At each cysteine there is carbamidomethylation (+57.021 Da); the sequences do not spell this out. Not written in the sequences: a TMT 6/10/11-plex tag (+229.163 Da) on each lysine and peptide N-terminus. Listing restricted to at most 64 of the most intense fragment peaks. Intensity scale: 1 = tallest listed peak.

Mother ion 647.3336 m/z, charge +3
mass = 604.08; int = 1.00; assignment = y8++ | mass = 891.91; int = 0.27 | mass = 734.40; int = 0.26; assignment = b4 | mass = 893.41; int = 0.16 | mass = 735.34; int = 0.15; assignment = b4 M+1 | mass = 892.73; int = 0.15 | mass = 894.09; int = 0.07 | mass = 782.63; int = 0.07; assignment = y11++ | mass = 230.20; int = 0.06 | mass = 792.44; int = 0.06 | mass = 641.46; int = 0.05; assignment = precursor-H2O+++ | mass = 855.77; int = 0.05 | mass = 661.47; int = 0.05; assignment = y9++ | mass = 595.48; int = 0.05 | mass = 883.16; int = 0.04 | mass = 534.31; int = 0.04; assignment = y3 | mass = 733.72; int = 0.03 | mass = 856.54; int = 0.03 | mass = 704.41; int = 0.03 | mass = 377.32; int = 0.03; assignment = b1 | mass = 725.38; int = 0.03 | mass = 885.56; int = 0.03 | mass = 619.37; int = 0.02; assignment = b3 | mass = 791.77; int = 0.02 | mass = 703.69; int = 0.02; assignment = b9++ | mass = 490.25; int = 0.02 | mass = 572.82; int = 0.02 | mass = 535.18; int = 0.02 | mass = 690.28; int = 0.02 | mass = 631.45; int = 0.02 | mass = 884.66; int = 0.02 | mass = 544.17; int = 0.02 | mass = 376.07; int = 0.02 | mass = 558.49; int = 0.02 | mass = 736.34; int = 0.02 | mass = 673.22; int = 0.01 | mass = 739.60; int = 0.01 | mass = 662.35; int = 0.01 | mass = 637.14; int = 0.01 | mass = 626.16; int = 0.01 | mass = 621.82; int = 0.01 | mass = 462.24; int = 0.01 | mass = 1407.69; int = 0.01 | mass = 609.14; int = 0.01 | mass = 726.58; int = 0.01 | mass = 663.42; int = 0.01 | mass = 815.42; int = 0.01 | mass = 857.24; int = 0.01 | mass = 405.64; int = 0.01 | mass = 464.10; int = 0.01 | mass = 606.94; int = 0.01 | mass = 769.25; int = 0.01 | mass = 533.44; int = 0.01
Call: FIEDLNMYEASK, carrying a sodium ion in place of a proton (+21.982 Da) at an undetermined site
Assignment confidence: 90%

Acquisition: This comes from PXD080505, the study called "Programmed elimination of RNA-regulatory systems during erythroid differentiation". Species listed for the study: Homo sapiens and Mus musculus. Sample details: material: sorted blood reticulocytes; method: TMT multiplexed, SPS-MS3 with FAIMS; fraction: BPRP fraction 06. The protein sample was treated with trypsin for digestion. Fragmentation technique: CID. Low-resolution MS/MS; allow 0.5 m/z on fragment masses.